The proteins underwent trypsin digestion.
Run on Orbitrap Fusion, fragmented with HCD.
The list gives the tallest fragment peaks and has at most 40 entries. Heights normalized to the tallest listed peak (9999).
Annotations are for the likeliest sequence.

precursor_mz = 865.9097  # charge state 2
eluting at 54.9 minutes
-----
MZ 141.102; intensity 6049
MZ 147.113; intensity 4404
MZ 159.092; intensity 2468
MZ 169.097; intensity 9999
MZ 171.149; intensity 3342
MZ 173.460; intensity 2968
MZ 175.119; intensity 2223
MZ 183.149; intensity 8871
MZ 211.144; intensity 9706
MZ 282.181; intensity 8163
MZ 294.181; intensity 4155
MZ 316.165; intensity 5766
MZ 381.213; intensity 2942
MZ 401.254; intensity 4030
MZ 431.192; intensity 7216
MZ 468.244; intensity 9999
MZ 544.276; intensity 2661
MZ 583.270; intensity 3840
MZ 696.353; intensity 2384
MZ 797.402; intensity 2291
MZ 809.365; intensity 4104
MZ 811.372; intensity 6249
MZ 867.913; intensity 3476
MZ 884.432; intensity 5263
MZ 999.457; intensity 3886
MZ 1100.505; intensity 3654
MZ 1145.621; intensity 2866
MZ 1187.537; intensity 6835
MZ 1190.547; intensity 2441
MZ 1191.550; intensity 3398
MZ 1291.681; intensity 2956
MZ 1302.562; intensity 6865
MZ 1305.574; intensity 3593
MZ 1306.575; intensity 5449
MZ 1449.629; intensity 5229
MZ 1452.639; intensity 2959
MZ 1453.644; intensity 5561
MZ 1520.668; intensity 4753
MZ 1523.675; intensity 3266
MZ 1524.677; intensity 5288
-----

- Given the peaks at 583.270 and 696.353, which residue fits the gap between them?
  Here the gap is 113.083, a match for leucine or isoleucine (L/I) with its residue mass of 113.084.

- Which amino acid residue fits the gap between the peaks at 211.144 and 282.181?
  Peak-to-peak difference 71.037; matches alanine (A), residue mass 71.037.

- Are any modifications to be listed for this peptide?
  No reportable modification.

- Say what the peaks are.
  141.10 internal PA-CO; 147.11 y1; 169.10 internal PA; 183.15 a2; 211.14 b2; 282.18 b3; 294.18 y2; 316.17 internal PAF; 381.21 y3; 431.19 internal PAFD; 468.24 y4; 544.28 b5; 583.27 y5; 696.35 y6; 797.40 y7; 809.37 y15²⁺; 884.43 y8; 999.46 y9; 1100.51 y10; 1187.54 y11; 1302.56 y12; 1449.63 y13; 1520.67 y14

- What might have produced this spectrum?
  LPAFDSTDSTLDSSFK
Match probability: 0.99

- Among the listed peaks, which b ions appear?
  b2, b3 and b5.

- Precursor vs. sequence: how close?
  Calculated m/z 865.9096 implies an error of +0.1 ppm.